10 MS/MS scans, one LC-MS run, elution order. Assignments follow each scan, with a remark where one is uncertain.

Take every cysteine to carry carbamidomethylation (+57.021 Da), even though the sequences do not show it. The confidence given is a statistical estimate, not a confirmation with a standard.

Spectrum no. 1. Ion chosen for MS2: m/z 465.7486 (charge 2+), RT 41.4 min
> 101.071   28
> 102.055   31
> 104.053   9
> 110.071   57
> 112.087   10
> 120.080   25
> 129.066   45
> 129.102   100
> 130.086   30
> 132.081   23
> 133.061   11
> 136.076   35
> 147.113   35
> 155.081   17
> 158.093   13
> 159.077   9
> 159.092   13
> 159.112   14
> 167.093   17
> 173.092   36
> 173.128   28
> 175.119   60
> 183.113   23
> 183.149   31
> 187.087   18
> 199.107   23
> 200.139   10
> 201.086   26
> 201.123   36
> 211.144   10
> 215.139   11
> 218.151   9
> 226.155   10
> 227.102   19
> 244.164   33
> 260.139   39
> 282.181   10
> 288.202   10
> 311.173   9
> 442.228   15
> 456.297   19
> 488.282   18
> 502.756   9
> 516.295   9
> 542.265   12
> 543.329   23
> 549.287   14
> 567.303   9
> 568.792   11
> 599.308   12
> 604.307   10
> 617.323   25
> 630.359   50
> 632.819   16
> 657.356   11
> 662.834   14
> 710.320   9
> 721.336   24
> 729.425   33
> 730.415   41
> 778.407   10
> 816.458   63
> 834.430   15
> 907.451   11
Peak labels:
- 175.12: y(1) +R
- 488.28: y(4) +ALE
- 617.32: y(5) +E
- 730.42: y(6) +L
- 201.09: b(2) +AE
- 158.09: y(1)-NH3
- 599.31: y(5)-H2O
- 173.09: a(2)
- 102.06: imm(E)
- 112.09: imm(R-NH3)
Proposed peptide: AELEALER (75%) or none of these (25%)
Measured neutral mass: 929.483 Da

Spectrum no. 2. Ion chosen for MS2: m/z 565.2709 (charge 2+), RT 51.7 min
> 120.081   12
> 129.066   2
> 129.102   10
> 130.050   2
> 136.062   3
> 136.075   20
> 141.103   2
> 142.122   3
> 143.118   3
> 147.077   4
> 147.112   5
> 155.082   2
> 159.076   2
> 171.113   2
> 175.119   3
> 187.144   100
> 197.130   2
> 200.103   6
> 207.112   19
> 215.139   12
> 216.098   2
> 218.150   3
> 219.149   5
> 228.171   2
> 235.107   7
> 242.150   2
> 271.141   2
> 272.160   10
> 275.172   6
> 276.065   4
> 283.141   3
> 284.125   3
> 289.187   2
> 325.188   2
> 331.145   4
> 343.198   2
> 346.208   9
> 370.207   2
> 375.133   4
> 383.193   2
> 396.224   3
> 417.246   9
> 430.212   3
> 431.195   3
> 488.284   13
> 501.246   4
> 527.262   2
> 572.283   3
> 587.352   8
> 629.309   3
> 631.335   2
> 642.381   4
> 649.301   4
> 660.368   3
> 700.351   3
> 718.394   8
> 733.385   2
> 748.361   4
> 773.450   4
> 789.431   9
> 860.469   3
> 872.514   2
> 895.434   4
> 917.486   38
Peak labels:
- 147.08: y(1) +Q
- 275.17: y(2) +K
- 649.30: y(5) +DCV
- 748.36: y(6) +V
- 895.43: y(7) +F
- 235.11: b(2) +AY
- 129.07: y(1)-H2O
- 130.05: y(1)-NH3
- 207.11: a(2)
- 120.08: imm(F)
- 136.08: imm(Y)
Proposed peptide: AYFVDCVKQ (75%) or none of these (25%)
Measured neutral mass: 1128.527 Da

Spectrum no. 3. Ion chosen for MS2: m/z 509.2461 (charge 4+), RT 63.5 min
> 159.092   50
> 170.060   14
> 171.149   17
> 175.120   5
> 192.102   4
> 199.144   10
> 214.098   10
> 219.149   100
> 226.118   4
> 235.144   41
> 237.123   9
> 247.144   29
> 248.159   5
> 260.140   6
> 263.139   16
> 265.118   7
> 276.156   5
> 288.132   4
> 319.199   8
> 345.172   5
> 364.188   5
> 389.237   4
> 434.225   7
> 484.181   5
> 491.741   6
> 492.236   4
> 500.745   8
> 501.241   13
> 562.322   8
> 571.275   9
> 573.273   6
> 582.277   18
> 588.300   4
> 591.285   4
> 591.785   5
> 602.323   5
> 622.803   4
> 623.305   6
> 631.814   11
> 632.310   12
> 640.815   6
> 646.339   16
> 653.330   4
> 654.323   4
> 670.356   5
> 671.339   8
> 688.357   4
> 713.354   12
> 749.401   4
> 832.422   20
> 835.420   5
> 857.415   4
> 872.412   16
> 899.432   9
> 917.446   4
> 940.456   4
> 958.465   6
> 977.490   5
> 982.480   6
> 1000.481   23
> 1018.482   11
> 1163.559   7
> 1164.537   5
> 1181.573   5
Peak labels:
- 175.12: y(1) +R
- 688.36: y(5)
- 835.42: y(6) +F
- 977.49: y(8) +AA
- 571.28: b(5)
- 671.34: y(5)-NH3
- 654.32: b(6)-H2O
Proposed peptide: ARDLDTCPQAAFTQFHR (60%) or none of these (40%)
Measured neutral mass: 2032.955 Da

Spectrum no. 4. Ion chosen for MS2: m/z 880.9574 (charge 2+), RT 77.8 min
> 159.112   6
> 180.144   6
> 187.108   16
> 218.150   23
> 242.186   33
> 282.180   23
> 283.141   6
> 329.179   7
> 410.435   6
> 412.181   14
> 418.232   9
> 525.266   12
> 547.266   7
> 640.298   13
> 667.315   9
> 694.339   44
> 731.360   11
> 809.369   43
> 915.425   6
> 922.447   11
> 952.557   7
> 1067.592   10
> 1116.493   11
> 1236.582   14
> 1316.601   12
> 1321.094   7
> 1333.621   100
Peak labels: none made
Proposed peptide: no reliable match
Measured neutral mass: 1759.900 Da

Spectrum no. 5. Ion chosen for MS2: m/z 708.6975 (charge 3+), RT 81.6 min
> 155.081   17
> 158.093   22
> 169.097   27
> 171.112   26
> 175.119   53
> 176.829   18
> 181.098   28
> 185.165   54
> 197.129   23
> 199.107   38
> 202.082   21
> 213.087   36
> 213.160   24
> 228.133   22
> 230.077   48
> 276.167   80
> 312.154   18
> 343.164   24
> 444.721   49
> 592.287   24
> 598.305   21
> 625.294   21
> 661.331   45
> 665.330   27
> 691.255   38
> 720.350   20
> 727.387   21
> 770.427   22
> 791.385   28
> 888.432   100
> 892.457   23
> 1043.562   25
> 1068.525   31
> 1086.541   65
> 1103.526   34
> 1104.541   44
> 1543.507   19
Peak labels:
- 175.12: y(1) +R
- 592.29: y(6)
- 720.35: y(7) +Q
- 791.39: y(8) +A
- 888.43: y(9) +P
- 444.72: y(9)²⁺
- 1086.54: y(11) +PT
- 213.16: b(2) +LV
- 158.09: y(1)-NH3
- 1068.53: y(11)-H2O
- 185.17: a(2)
- 228.13: int VGA
Proposed peptide: LVGAADAEPTIPTPAQSGAAMR (90%)
Molecular formula: C90H150N26O31S
Measured neutral mass: 2123.071 Da

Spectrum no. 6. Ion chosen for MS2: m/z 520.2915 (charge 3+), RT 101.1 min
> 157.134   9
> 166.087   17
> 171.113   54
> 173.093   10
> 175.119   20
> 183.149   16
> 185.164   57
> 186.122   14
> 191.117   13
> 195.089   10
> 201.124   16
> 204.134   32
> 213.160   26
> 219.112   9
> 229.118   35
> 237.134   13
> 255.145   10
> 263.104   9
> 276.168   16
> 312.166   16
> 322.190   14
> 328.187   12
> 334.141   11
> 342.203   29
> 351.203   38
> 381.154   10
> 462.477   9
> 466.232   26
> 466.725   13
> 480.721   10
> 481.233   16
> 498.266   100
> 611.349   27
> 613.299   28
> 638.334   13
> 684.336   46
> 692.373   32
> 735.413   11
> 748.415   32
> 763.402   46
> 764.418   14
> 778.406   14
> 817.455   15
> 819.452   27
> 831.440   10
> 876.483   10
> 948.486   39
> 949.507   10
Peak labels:
- 175.12: y(1) +R
- 498.27: y(4) +PPE
- 611.35: y(5) +L
- 748.42: y(6) +H
- 819.45: y(7) +A
- 948.49: y(8) +E
- 638.33: y(11)²⁺ +DLV
- 171.11: b(2) +AV
- 481.23: y(4)-NH3
- 466.23: y(8)-NH3²⁺
- 735.41: y(13)-H2O²⁺
- 322.19: int AHL
- 328.19: int VLD
- 342.20: int LDL
Proposed peptide: AVLDLVEAHLPPER (99%)
Molecular formula: C70H115N19O21
Measured neutral mass: 1557.853 Da

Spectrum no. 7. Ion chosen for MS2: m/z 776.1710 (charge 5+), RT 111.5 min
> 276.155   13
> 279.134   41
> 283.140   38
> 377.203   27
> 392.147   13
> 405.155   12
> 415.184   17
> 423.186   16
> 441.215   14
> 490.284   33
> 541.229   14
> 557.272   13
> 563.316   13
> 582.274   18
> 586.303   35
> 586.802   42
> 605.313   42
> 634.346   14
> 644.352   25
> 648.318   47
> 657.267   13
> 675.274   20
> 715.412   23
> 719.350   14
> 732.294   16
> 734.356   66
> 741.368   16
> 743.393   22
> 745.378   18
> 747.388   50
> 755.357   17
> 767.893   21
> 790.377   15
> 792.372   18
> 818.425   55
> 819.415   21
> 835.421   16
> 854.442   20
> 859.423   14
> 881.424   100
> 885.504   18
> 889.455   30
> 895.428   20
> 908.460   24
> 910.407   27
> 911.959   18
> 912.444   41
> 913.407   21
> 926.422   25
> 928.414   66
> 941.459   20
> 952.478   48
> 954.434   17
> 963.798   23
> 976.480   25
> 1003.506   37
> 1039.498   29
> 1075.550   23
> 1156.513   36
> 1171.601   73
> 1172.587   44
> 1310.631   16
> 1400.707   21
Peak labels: none made
Proposed peptide: none found
Measured neutral mass: 3875.819 Da

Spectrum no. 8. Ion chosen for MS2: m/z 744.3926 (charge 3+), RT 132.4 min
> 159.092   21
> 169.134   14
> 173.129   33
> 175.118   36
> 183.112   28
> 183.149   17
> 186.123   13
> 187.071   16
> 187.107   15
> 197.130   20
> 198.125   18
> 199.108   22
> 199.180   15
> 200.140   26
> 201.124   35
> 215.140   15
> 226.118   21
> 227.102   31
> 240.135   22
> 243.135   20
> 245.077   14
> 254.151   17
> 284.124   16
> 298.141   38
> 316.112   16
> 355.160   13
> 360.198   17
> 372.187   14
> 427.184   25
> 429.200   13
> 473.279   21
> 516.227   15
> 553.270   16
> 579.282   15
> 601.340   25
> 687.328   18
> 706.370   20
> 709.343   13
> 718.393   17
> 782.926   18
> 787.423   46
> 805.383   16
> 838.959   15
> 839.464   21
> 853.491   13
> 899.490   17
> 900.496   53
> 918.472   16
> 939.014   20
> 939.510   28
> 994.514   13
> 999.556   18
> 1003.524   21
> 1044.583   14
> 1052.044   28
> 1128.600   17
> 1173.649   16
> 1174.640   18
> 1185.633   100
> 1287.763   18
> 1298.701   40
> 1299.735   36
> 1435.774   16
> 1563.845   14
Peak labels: none made
Proposed peptide: unassigned
Measured neutral mass: 2230.156 Da

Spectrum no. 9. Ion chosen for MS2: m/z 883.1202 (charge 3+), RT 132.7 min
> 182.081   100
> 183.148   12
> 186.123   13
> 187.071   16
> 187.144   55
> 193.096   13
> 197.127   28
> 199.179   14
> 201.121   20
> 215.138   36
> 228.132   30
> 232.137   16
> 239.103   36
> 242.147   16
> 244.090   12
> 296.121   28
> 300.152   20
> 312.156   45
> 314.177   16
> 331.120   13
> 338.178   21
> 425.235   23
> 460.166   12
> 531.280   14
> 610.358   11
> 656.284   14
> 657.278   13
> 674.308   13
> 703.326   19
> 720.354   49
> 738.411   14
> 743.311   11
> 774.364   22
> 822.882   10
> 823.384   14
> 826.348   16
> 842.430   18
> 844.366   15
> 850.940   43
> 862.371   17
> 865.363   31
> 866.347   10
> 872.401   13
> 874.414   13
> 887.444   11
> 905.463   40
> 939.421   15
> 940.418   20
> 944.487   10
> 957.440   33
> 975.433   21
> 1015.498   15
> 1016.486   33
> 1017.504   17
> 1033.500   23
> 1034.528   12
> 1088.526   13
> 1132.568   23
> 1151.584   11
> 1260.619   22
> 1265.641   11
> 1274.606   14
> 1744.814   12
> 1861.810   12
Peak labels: none made
Proposed peptide: not identified
Measured neutral mass: 2646.339 Da

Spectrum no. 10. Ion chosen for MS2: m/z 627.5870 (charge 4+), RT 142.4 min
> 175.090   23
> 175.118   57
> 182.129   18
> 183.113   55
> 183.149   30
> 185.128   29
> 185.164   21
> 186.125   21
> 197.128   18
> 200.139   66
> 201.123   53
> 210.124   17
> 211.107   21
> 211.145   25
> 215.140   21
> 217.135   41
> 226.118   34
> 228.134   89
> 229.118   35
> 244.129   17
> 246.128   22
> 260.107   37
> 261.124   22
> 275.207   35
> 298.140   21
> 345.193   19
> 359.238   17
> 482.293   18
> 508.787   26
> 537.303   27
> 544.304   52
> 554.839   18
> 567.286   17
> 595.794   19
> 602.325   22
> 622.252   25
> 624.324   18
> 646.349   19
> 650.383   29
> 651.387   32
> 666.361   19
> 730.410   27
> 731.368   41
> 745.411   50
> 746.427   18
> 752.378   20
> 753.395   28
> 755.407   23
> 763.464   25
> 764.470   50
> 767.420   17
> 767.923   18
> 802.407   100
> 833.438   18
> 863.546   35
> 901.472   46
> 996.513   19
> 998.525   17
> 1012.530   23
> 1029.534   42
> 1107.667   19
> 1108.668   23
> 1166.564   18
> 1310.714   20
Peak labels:
- 175.12: y(1) +R
- 745.41: y(6)
- 508.79: y(9)²⁺ +SAI
- 544.30: y(10)²⁺ +A
- 730.41: y(14)²⁺
- 901.47: b(9)-H2O
Proposed peptide: SSQLATIFAETGTLASAIPGYRPR (60%) or none of these (40%)
Measured neutral mass: 2506.319 Da

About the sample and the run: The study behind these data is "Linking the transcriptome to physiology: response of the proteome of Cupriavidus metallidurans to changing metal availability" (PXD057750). The sample is from Cupriavidus metallidurans CH34. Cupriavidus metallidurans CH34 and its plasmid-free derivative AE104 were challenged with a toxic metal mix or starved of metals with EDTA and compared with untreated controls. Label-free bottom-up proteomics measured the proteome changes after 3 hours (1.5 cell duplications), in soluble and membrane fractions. Sample conditions: medium: Tris-buffered mineral salt medium with sodium gluconate. The peptides result from digestion with trypsin. Mass spectrometer Orbitrap Exploris 480, fragmentation HCD.